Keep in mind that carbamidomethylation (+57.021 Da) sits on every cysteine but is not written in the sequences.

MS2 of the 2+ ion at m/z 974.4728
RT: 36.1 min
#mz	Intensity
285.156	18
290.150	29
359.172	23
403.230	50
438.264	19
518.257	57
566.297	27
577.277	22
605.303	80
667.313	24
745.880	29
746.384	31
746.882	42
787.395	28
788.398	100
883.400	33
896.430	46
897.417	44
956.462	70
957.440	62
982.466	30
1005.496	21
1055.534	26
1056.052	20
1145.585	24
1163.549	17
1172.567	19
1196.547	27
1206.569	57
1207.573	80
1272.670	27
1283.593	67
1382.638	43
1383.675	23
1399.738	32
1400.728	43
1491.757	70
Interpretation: AAFLYVSDVVYDPDFAR (highly likely)
Modifications: none | Calculated monoisotopic mass: 1946.9414 Da | Share of listed intensity explained: 27% | Protein: Ribonuclease, Rne/Rng family (MXAN_5640, Q1D0P4) | Species: Myxococcus xanthus | Order taken from the database: A1-F3, D8-V9, Y11-D12, P13-R17
What each peak is:
- y(5), 605.303
- y(11), 1283.593
- b(4), 403.230
- y(12), 1382.638
- y(7), 883.400
- y(8), 982.466
- b(3), 290.150
- y(10), 1196.547
- b(5), 566.297

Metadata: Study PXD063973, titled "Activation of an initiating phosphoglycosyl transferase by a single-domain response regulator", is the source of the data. The sample is from Myxococcus xanthus DK 1622. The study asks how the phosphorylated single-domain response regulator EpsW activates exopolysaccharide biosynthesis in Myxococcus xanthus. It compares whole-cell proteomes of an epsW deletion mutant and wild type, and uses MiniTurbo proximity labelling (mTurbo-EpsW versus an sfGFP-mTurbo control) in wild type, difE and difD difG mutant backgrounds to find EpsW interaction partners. Protein cleavage by trypsin. Fragmentation: HCD; instrument: Orbitrap Exploris 480.